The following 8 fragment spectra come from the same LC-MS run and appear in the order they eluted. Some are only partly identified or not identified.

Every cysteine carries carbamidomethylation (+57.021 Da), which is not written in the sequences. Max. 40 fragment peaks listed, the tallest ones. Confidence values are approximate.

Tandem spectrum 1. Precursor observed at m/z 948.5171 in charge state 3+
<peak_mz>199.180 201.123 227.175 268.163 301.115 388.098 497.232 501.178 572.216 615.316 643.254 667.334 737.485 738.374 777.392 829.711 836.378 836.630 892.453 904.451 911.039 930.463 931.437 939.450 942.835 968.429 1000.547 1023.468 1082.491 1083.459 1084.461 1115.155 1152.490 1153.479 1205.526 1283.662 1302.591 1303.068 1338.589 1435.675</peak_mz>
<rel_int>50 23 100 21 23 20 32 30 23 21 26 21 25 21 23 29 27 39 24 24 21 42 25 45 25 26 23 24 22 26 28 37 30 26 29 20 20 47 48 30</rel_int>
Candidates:
  RPLRSSGVALSIAVGLLECTFPNTGAR isolated at M+1 (60%)
Explained peaks:
y6 615.316
y9 1023.468
y10 1152.490
y13 1435.675

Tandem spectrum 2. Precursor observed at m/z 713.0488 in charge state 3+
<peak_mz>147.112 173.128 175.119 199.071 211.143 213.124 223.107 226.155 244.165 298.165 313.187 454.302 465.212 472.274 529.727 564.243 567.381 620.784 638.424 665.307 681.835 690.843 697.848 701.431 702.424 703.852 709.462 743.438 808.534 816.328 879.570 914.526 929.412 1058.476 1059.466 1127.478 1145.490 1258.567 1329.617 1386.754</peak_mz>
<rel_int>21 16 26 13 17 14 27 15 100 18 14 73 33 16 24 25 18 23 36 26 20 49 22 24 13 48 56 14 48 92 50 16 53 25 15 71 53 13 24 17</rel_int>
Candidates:
  (+26.02)-RGTDECAIESIAVAAIPIPK (35%)
Explained peaks:
y1 147.112
y2 244.165
y4 454.302
y5 567.381
y6 638.424
y7 709.462
y8 808.534
y9 879.570
b7 816.328
b8 929.412
b8^2 465.212
b9^2 529.727
b10 1145.490
b11 1258.567
b12 1329.617
b12^2 665.307
y2-18 226.155
b10-18 1127.478
b10-18^2 564.243
b11-18^2 620.784
int. IP 211.143
int. AVAA 313.187

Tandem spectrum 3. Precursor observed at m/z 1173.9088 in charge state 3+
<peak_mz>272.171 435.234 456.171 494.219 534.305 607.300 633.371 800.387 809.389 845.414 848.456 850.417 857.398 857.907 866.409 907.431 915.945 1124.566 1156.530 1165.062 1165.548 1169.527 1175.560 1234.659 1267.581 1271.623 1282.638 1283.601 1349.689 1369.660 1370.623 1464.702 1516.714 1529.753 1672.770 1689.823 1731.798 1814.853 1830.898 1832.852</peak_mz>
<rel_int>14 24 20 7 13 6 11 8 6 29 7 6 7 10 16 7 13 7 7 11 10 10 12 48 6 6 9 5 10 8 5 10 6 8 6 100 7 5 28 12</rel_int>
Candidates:
  (+26.02)-LGCHLKDFGDLSFTNVPQDDPYNNLVVYPR (85%)
Precursor error: +3.3 ppm | Protein: Arginase-2, mitochondrial (Arg2, O08691) | Taxon: Mus musculus | Order taken from the database: L1-H4, K6-D7, F8-D10, P17-Q18, P21-L25, P29-R30
Explained peaks:
y2 272.171
y3 435.234
y4 534.305
y5 633.371
y10 1234.659
y11 1349.689
y12 1464.702
y14 1689.823
y14^2 845.414
b4 494.219
b5 607.300
b7 850.417
b10 1169.527
b11 1282.638
b12 1369.660
b13 1516.714
b14^2 809.389
b15 1731.798
b15^2 866.409
b16 1830.898
b16^2 915.945
y14-17 1672.770
b14-18^2 800.387
b15-18^2 857.398
b15-17^2 857.907
b16-17^2 907.431
int. PQDD 456.171

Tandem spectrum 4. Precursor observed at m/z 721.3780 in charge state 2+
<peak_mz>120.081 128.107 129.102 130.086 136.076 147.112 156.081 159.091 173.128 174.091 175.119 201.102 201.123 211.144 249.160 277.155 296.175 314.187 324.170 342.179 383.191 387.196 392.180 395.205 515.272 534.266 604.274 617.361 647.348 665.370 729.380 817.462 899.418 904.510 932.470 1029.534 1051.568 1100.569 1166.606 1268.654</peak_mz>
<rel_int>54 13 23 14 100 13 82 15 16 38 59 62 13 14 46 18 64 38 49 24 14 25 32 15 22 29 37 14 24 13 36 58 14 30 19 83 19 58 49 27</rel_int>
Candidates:
  (+42.01)-WLAPDGLIFPDR (85%)
Precursor error: +0.9 ppm | Protein: Protein arginine N-methyltransferase 1 (Prmt1, Q9JIF0) | Taxon: Mus musculus | Order taken from the database: W1-L2, G6-L7, P10-D11
Explained peaks:
y1 175.119
y3 387.196
y4 534.266
y5 647.348
y7 817.462
y8 932.470
y9 1029.534
y9^2 515.272
y10 1100.569
b2 342.179
b2-18 324.170
b3-18 395.205
a1 201.102
a2 314.187
int. PDGL 383.191
immonium F 120.081
immonium W 159.091

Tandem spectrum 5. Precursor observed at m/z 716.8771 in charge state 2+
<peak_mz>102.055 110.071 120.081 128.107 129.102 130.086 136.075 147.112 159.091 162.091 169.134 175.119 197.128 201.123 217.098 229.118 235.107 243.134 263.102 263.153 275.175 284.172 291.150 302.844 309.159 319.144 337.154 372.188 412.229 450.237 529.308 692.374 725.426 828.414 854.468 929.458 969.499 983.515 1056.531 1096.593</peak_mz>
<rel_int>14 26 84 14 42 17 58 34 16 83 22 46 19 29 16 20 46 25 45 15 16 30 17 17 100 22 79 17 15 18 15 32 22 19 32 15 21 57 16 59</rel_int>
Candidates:
  (+42.01)-FFLEETLVQHK (65%)
Explained peaks:
y1 147.112
y2 284.172
y3 412.229
y6 725.426
y7 854.468
y8 983.515
y9 1096.593
b2 337.154
b3 450.237
y1-18 129.102
y1-17 130.086
b2-18 319.144
a1 162.091
a2 309.159
int. LE 243.134
immonium E 102.055
immonium H 110.071
immonium F 120.081

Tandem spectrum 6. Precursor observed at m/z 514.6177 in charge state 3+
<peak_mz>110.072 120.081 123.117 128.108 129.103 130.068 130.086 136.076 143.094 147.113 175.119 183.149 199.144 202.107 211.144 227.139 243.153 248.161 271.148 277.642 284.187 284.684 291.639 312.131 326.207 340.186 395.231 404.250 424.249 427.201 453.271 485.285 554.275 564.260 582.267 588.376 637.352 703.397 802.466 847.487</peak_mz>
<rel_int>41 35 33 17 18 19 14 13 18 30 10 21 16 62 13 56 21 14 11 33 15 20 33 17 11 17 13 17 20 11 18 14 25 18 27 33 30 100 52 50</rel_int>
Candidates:
  (+26.02)-IMSSHLPIELFTK (85%)
Precursor error: -0.7 ppm | Protein: Sulfotransferase 2B1 (Sult2b1, O35400) | Taxon: Mus musculus | Order taken from the database: I1-M2, S3-H5, P7-I8, E9-L10
Explained peaks:
y1 147.113
y2 248.161
y3 395.231
y5 637.352
y7 847.487
y7^2 424.249
b2 271.148
b5 582.267
b5^2 291.639
y1-18 129.103
y1-17 130.086
b4-18 427.201
b5-18 564.260
a2 243.153
a5 554.275
int. SSH 312.131
int. PIE 340.186
int. LPIE 453.271
immonium H 110.072
immonium F 120.081

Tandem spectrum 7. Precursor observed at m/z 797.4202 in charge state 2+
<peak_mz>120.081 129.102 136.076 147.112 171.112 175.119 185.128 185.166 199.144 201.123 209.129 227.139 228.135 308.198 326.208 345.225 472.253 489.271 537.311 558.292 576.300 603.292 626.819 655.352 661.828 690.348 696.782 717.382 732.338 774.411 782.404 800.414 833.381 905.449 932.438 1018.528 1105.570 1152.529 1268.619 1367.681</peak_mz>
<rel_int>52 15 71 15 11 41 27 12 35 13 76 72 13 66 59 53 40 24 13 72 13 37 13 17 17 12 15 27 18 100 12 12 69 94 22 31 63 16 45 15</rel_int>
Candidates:
  (+26.02)-ISVYSIMGGSIDGLR (90%)
Precursor error: +1.6 ppm | Protein: Protein transport protein Sec31A (Sec31a, Q3UPL0) | Taxon: Mus musculus | Order taken from the database: I1-S2, G9-D12, G13-L14
Explained peaks:
y1 175.119
y3 345.225
y7 717.382
y8 774.411
y9 905.449
y10 1018.528
y11 1105.570
y12 1268.619
y13 1367.681
b2 227.139
b3 326.208
b4 489.271
b5 576.300
b2-18 209.129
b3-18 308.198
b5-18 558.292
a2 199.144
int. GL 171.112
int. SI 201.123
immonium Y 136.076

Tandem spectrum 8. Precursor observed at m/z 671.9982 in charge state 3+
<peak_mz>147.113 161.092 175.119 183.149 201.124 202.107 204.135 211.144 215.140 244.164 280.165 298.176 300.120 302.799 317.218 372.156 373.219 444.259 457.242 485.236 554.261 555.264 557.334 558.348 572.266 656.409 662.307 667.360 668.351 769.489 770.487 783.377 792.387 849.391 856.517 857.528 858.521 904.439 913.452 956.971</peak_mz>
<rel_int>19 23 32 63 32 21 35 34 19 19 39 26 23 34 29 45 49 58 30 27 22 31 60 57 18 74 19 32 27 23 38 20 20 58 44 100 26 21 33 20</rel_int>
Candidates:
  TSEIQGANQLLELFDLGK and a calcium ion in place of two protons (+37.947 Da), position not fixed by the fragments (40%)
Explained peaks:
y1 147.113
y2 204.135
y3 317.218
y14^2 792.387
y16^2 913.452
y17^2 956.971
y16-18^2 904.439
b3-18 300.120
a2 161.092

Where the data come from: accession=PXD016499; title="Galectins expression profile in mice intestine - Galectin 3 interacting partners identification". The sample originates from Mus musculus. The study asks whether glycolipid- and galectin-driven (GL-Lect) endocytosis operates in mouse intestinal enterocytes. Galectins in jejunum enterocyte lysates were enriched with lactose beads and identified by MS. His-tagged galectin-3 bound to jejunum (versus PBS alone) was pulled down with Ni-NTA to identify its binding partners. Sample details: strain: C57BL/6; material: jejunum enterocytes. Digestion was done with trypsin. Fragmentation mode: HCD.